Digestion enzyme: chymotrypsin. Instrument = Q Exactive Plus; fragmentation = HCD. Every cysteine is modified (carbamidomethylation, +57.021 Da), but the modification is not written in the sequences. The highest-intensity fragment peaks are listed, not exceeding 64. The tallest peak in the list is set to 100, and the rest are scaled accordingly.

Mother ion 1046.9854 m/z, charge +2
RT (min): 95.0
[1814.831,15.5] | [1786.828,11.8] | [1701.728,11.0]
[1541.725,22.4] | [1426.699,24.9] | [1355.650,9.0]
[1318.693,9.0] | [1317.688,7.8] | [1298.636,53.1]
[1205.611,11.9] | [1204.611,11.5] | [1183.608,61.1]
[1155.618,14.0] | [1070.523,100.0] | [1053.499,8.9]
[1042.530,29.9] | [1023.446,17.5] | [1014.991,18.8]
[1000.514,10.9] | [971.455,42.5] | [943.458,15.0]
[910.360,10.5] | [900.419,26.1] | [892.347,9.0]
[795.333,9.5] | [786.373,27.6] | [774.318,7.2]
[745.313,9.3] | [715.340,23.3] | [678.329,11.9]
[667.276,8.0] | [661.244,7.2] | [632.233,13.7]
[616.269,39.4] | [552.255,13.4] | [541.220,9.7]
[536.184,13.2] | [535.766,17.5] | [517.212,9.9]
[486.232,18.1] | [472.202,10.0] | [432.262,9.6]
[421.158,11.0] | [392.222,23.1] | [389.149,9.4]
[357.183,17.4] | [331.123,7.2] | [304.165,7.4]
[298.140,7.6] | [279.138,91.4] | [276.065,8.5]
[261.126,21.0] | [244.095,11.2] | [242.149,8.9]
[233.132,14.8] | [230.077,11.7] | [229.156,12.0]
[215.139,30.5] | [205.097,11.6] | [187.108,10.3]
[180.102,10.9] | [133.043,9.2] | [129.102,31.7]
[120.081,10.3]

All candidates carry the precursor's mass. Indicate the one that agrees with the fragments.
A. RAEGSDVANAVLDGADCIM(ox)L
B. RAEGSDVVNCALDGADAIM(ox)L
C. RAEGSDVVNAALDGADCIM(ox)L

It is A, RAEGSDVANAVLDGADCIM(ox)L. Series b and y, matched ions: 24 for A, 7 for B and 20 for C.

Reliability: 0.99
Fragment annotation: 279.138 = y2 +M(ox)L | 392.222 = y3 +I | 552.255 = y4 +C | 667.276 = y5 +D | 795.333 = y7 +GA | 910.360 = y8 +D | 1023.446 = y9 +L | 357.183 = b3 +RAE | 616.269 = b6 +GSD | 715.340 = b7 +V | 786.373 = b8 +A | 900.419 = b9 +N | 971.455 = b10 +A | 486.232 = b10^2+ | 1070.523 = b11 +V | 535.766 = b11^2+ | 1183.608 = b12 +L | 1298.636 = b13 +D | 1355.650 = b14 +G | 678.329 = b14^2+ | 1426.699 = b15 +A | 1541.725 = b16 +D | 1701.728 = b17 +C | 1814.831 = b18 +I | 215.139 = y2-CH4SO | 261.126 = y2-H2O | 892.347 = y8-H2O | 1053.499 = b11-NH3 | 943.458 = a10 | 1042.530 = a11 | 1155.618 = a12 | 1786.828 = a18 | 1014.991 = prec-CH4SO^2+ | 244.095 = int. DGA | 276.065 = int. DC | 389.149 = int. DCI | 421.158 = int. CIM(ox) | 536.184 = int. DCIM(ox) | 133.043 = immonium C(cam)